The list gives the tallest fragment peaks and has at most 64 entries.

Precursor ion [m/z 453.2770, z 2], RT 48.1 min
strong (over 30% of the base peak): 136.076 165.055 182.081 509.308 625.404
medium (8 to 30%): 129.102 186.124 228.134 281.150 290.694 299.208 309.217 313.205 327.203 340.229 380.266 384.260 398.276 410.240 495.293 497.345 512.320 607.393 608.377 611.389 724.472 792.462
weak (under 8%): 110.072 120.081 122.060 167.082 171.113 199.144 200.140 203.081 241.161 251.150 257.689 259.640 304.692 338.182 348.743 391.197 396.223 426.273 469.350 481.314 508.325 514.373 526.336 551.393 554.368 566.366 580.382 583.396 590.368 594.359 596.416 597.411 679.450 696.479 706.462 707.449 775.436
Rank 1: IGKVVQVY
How sure: 99%
Alternatives: none
Mods: none
Elemental formula: C43H72N10O11
Monoisotopic mass: 904.5382 Da
Intensity explained: 63%
Bond coverage: 7 of 7
Precursor neutral mass: 904.539 Da
Labelled peaks: imm. Y (136.08); b2 (171.11); y1 (182.08); internal GK (186.12); internal VV (199.14); internal VQ-28 (200.14); internal VQ (228.13); y2 (281.15); b3 (299.21); b6-17^2 (304.69); b6^2 (313.21); internal VVQ (327.20); b4-18 (380.27); internal GKVV (384.26); y3-18 (391.20); b4 (398.28); internal VVQV (426.27); a5 (469.35); b5 (497.35); a6 (597.41); b6-18 (607.39); b6-17 (608.38); b6 (625.40); a7 (696.48); b7-18 (706.46); b7-17 (707.45); b7 (724.47); y7-17 (775.44); y7 (792.46)

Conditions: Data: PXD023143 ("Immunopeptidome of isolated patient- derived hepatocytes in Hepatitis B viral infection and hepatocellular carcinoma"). The origin of the sample is Homo sapiens. Conditions of this sample: extract: HLA-I bound peptides (immunoprecipitation). Protease: none. Spectra were acquired by HCD fragmentation; the instrument was Orbitrap Fusion Lumos.